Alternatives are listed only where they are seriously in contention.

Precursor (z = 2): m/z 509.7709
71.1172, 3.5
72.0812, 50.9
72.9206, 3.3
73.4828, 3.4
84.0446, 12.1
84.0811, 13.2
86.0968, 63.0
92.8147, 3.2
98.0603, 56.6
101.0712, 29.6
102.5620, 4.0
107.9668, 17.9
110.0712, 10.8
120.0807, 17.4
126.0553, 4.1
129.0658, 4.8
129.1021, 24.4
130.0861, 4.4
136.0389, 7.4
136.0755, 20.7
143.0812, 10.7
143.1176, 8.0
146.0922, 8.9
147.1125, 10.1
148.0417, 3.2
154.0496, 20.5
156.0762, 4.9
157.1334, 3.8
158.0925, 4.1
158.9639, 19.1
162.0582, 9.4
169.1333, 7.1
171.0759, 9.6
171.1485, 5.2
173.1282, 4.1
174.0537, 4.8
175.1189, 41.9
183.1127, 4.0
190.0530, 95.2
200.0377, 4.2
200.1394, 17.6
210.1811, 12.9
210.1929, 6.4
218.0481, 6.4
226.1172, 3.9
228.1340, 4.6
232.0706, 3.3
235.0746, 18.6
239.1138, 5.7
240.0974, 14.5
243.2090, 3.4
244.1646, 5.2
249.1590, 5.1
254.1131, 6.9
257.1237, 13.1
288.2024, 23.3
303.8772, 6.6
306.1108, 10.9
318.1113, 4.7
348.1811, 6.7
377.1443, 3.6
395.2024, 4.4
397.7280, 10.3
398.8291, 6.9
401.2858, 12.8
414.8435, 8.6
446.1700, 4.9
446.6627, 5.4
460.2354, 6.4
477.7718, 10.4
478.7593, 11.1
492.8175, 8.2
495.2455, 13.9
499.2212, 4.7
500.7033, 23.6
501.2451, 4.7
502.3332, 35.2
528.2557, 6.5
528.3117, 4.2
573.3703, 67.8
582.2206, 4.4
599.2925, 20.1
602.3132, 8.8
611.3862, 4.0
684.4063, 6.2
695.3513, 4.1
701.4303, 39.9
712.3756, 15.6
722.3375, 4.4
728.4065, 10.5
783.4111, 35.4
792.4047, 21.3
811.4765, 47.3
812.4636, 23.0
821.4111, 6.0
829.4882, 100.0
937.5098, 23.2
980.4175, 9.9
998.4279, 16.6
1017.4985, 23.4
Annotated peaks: y(7) 829.4882; b(1) 190.0530; y(5) 573.3703; immonium L/I 86.0968; y(7)-H2O 811.4765; y(1) 175.1189; y(6) 701.4303; y(4) 502.3332; immonium Q 101.0712; y(2) 288.2024; y(7)-NH3 812.4636; y(3) 401.2858; immonium Q-NH3 84.0446; parent-CH4SO²⁺ 477.7718; a(1) 162.0582; b(2)-CH4SO 254.1131; y(6)-NH3 684.4063; b(3) 446.1700; b(2) 318.1113; y(1)-NH3 158.0925
Interpretation: [Acetyl]-M[Oxidation]QQATILR
Estimated probability: 99%
Modifications: acetylation on the N-terminus and oxidation on M1
Explained intensity: 43%
Backbone bonds with an ion: 7 of 7
Neutral mass: 1017.527 Da
Stretches of unproven order: none

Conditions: Derived from Nitrososphaera viennensis EN76. Sample conditions: strain: EN76; material: membrane fraction; medium: freshwater medium with ammonium chloride and pyruvate; setting: continuous bioreactor culture; extract: n-dodecyl-beta-D-maltoside solubilised membrane proteins, gel bands. The peptides result from digestion with trypsin. For these measurements the instrument was Q Exactive HF. Multiply charged fragments may be listed at their singly charged m/z, since the data were charge-deconvoluted.